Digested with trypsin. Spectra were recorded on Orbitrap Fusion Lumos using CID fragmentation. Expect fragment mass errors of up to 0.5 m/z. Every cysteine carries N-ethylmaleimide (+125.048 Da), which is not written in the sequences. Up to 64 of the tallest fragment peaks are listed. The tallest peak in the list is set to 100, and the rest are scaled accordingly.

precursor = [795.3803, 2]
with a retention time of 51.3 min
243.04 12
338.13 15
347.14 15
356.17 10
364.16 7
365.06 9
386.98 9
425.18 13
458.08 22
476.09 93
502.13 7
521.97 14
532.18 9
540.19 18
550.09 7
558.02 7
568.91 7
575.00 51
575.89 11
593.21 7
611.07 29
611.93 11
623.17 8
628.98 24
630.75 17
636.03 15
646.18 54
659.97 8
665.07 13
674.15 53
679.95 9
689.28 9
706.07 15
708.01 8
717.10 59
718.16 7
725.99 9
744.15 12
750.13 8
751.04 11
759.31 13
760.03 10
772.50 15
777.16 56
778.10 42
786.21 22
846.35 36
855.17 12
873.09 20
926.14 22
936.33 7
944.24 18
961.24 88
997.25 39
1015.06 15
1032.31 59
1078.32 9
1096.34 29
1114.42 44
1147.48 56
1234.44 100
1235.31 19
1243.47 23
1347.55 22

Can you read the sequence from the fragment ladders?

Charge 2+ and m/z 795.3803 put the neutral mass of the precursor at 1588.746 Da.

Reading the y ions from the C-terminus, with water plus a proton (19.018) as the start:
y 347.14: +328.12 = an open gap
y 476.09: +128.95 = E
y 575.00: +98.91 = V
y 646.18: +71.18 = A
y 717.10: +70.92 = A
y 846.35: +129.25 = E
y 961.24: +114.89 = D
y 1032.31: +71.07 = A
y 1147.48: +115.17 = D
y 1234.44: +86.96 = S
y 1347.55: +113.11 = L/I
From: last y ion; to: whole peptide (MH+); difference: 242.20 = perhaps E + L/I, or K/Q + N (order unknown)

b series, read from the N-terminus, starting from a proton (1.007):
b2 243.04: +242.03 = perhaps E + L/I, or K/Q + N (order unknown)
b3 356.17: +113.13 = L/I
b 628.98: +272.81 = perhaps S + W (order unknown)
b 744.15: +115.17 = D
b 873.09: +128.94 = E
b 944.24: +71.15 = A
b 1114.42: +170.18 = perhaps A + V, or G + L/I (order unknown)
b 1243.47: +129.05 = E
MH+ minus water minus the last b ion: 328.27 = an open gap

Reading, N- to C-terminus: [242.03]LSDADEAAVE[328.12] (unresolved stretches are given as masses). Leu and Ile weigh the same, so both are written L.

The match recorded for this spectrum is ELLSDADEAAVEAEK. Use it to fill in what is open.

EL weighs 242.127, for the gap of 242.03.
AEK weighs 328.175, for the gap of 328.12.
Peptide mass: 1588.747 Da (calculated).

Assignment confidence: 99%
Assignments: y3 +AEK = 347.14, y4 +E = 476.09, y5 +V = 575.00, y6 +A = 646.18, y7 +A = 717.10, y8 +E = 846.35, y9 +D = 961.24, y10 +A = 1032.31, y11 +D = 1147.48, y12 +S = 1234.44, y13 +L = 1347.55, y13^2 = 674.15, b2 +EL = 243.04, b3 +L = 356.17, b6 +SDA = 628.98, b7 +D = 744.15, b8 +E = 873.09, b9 +A = 944.24, b11 +AV = 1114.42, b12 +E = 1243.47, y4-18 = 458.08, b3-18 = 338.13, b4-18 = 425.18, b5-18 = 540.19, b6-18 = 611.07, b8-18 = 855.17, b9-18 = 926.14, b10-18 = 997.25, b11-18 = 1096.34, precursor-18^2 = 786.21, y5 iso1 = 575.89, b6-18 iso1 = 611.93, y7 iso1 = 718.16, y12 iso1 = 1235.31